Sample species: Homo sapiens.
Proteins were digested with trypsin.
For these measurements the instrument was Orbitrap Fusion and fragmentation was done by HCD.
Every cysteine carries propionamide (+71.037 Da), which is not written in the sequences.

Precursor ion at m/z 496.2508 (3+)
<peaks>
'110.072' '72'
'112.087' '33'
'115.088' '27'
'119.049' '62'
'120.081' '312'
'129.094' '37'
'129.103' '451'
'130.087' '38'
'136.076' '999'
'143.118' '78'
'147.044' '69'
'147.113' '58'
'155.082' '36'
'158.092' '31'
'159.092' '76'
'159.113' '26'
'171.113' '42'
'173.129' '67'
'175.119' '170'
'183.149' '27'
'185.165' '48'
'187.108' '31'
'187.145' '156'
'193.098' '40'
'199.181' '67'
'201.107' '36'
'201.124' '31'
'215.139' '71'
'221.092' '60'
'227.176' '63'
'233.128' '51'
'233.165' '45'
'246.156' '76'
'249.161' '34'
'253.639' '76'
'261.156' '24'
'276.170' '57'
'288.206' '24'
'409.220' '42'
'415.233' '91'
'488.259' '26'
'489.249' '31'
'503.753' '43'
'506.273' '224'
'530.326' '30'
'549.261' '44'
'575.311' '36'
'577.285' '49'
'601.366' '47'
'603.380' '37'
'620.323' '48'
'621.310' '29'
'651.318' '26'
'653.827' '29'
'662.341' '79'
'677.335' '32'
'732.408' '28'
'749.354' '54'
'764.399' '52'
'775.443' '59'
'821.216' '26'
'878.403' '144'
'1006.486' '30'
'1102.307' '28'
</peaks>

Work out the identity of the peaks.
175.119 (y1 +R) | 246.156 (y2 +A) | 409.220 (y3 +Y) | 506.273 (y4 +P) | 253.639 (y4++) | 620.323 (y5 +N) | 749.354 (y6 +E) | 878.403 (y7 +E) | 1006.486 (y8 +K) | 503.753 (y8++) | 577.285 (y9++ +F) | 662.341 (y11++ +GL) | 221.092 (b2 +YG) | 158.092 (y1-NH3) | 488.259 (y4-H2O) | 489.249 (y4-NH3) | 653.827 (y11-NH3++) | 193.098 (a2) | 143.118 (int GL-CO) | 171.113 (int GL) | 276.170 (int FK) | 112.087 (imm. R-NH3) | 120.081 (imm. F) | 136.076 (imm. Y)

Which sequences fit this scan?
YGLFKEENPYAR [confident]